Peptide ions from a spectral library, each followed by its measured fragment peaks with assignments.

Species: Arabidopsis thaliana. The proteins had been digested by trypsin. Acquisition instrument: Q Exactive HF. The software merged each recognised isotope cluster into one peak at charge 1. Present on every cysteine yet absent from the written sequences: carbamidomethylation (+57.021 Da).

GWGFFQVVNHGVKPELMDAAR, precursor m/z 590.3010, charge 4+
1) 165.103 / 108
2) 175.120 / 93 y1
3) 177.102 / 256 int(GF-CO)
4) 184.071 / 79
5) 185.165 / 127
6) 187.087 / 336
7) 199.087 / 54
8) 199.180 / 73
9) 205.097 / 123 int(GF)
10) 213.160 / 122
11) 216.113 / 655 a2
12) 227.103 / 60 int(PE)
13) 235.108 / 70
14) 244.108 / 534 b2
15) 267.149 / 55
16) 272.071 / 101
17) 276.134 / 327 int(FQ)
18) 290.081 / 125
19) 301.129 / 105 b3
20) 317.193 / 155 y3
21) 352.164 / 68 int(GFF)
22) 357.159 / 63
23) 375.201 / 55 int(FQV)
24) 385.154 / 194
25) 403.165 / 59
26) 475.241 / 57
27) 498.234 / 64
28) 507.266 / 56
29) 563.262 / 108 y5
30) 565.336 / 245
31) 580.313 / 95
32) 581.283 / 56
33) 585.295 / 80
34) 586.286 / 59
35) 625.991 / 99
36) 664.402 / 262
37) 676.346 / 132 y6
38) 686.685 / 66 y18+++
39) 777.488 / 206
40) 778.480 / 64
41) 822.374 / 68
42) 842.392 / 60
43) 882.468 / 232 y16++
44) 890.573 / 173
45) 902.440 / 774 y8
46) 953.521 / 131
47) 968.567 / 59
48) 1030.523 / 85
49) 1030.536 / 146 y9
50) 1085.553 / 70
51) 1098.554 / 186
52) 1186.623 / 177 y11
53) 1323.685 / 246 y12
54) 1420.691 / 161 y13-NH3
55) 1437.723 / 392 y13
56) 1536.794 / 687 y14
57) 1618.836 / 83 y15-NH3
58) 1635.863 / 1000 y15
59) 1745.895 / 402 y16-H2O
60) 1748.885 / 89
61) 1764.916 / 300
62) 1910.987 / 956 y17
63) 2115.077 / 555 y19
64) 2285.131 / 119
Chance of being right: 0.99